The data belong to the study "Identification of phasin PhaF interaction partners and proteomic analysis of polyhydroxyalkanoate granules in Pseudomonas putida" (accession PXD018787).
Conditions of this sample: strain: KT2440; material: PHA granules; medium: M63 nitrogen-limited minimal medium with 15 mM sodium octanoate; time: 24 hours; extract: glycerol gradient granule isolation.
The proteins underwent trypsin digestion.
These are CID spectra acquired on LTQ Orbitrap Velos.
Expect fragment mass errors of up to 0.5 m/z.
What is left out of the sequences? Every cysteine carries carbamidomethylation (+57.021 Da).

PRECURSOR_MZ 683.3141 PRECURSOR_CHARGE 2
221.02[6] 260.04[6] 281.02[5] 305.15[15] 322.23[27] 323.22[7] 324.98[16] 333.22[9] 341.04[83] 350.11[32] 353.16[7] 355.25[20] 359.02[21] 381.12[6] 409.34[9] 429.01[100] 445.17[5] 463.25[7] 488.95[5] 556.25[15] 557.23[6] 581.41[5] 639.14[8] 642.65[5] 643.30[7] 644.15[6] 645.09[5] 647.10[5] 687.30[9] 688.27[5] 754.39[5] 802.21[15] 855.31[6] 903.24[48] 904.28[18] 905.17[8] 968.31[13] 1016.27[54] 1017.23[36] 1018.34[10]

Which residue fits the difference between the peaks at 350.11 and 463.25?
Difference 113.14, in line with leucine or isoleucine (L/I) (residue mass 113.08).

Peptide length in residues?
10 amino acid residues.

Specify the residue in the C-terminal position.
Arginine, symbol R.

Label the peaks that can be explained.
m/z 409.34: y3+
m/z 556.25: y4+
m/z 687.30: y5+
m/z 802.21: y6+
m/z 903.24: y7+
m/z 1016.27: y8+
m/z 350.11: b2+
m/z 463.25: b3+
m/z 445.17: b3-H2O+
m/z 322.23: a2+
m/z 557.23: y4+ isotope
m/z 688.27: y5+ isotope
m/z 904.28: y7+ isotope
m/z 1017.23: y8+ isotope

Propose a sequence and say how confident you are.
WYITDMFYAR
How sure: very strong

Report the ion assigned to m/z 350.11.
Assignment for m/z 350.11: b2+, i.e. the first 2 residues (WY), charge 1+.